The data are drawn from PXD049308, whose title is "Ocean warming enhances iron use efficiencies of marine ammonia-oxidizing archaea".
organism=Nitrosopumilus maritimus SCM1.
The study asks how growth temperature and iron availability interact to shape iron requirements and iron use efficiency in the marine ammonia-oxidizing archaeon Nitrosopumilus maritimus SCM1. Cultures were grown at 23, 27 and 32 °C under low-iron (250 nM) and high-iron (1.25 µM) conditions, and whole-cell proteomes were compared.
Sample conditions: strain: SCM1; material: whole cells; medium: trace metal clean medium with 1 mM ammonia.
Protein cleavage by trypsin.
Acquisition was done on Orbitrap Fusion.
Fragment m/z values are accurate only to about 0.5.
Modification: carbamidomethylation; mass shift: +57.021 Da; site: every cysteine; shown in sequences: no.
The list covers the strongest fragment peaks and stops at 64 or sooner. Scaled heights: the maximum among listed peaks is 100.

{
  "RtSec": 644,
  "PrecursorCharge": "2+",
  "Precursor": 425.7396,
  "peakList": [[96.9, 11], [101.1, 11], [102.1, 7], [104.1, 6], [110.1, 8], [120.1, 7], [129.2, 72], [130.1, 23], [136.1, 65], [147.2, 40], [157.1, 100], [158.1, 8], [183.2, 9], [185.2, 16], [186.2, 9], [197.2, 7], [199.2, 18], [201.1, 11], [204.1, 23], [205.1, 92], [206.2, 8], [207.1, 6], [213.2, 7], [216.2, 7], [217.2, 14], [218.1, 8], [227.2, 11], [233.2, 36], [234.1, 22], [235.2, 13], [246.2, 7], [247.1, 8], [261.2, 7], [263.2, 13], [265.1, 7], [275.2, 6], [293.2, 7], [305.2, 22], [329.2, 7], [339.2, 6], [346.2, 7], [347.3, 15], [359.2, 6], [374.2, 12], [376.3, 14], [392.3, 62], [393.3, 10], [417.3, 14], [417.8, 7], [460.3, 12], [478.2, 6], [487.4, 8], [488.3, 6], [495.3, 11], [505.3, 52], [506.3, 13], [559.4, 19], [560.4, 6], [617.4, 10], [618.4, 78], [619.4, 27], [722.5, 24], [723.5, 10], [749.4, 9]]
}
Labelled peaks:
104.1 imm(M)
129.2 y1-H2O
147.2 y1
204.1 y2
205.1 a2
233.2 b2
305.2 y3
329.2 b3-NH3
346.2 b3
374.2 y4-H2O
392.3 y4
393.3 y4 M+1
505.3 y5
506.3 y5 M+1
618.4 y6
619.4 y6 M+1
749.4 y7
Peptide call: TMIISTGK (0.99)
Molecular formula: C36H67N9O12S | Explained intensity: 47% | Organism: Nitrosopumilus maritimus | Order not fixed by the main ion series: none